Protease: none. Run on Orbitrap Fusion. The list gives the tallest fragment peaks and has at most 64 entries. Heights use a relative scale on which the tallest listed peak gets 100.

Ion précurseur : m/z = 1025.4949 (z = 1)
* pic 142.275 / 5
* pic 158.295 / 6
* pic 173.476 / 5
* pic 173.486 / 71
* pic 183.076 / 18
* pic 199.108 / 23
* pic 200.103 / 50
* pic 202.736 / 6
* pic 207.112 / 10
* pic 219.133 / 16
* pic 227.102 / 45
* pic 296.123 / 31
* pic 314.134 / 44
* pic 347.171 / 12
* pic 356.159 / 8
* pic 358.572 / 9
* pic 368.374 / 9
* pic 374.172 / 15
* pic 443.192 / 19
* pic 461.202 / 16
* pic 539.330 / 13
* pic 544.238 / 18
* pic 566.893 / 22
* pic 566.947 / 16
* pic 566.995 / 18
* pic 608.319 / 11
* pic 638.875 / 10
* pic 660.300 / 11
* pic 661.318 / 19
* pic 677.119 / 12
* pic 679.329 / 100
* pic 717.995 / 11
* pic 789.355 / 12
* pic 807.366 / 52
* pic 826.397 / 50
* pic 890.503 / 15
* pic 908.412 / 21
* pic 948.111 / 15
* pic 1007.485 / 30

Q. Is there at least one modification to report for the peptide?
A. None to report.

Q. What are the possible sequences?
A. AQFPESFTV
Conf.: 0.99

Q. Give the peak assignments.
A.
- y2 +TV, 219.133
- y6, 679.329
- y7 +F, 826.397
- b2 +AQ, 200.103
- b3 +F, 347.171
- b6 +PES, 660.300
- b7 +F, 807.366
- b8 +T, 908.412
- y6-H2O, 661.318
- b7-H2O, 789.355
- precursor-H2O, 1007.485
- PE-CO internal, 199.108
- PE internal, 227.102
- PES-H2O internal, 296.123
- PES internal, 314.134
- FPE-H2O internal, 356.159
- FPE internal, 374.172
- FPES internal, 461.202